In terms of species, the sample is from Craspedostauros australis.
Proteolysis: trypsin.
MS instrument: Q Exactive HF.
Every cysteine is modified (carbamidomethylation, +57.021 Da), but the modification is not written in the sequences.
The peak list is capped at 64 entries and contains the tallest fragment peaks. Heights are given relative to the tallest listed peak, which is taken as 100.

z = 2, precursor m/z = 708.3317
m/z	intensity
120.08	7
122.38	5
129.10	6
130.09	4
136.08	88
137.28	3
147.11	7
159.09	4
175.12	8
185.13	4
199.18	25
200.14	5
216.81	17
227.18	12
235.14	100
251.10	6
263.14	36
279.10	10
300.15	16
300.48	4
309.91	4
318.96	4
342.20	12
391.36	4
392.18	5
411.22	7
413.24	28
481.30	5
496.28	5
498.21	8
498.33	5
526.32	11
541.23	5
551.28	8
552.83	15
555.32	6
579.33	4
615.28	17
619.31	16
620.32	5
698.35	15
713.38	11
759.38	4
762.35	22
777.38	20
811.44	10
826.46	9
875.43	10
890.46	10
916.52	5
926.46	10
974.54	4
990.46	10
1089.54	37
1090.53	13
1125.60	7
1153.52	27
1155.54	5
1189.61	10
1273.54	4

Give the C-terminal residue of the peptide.
K, that is, lysine.

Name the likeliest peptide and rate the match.
- YVYDIFGM[+15.9949]TYK	confident

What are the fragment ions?
a2 (235.14), Imm-Y (136.08), b2 (263.14), y9 (1153.52), y6 (762.35), y5 (615.28), y6-64 (698.35), y8 (990.46), internal-YD (279.10), y7 (875.43), y8-64 (926.46), y5-64 (551.28), Imm-F (120.08), y1 (147.11), y3 (411.22), y1-18 (129.10), internal-YD-28 (251.10), internal-YDI (392.18), b4 (541.23), y1-17 (130.09)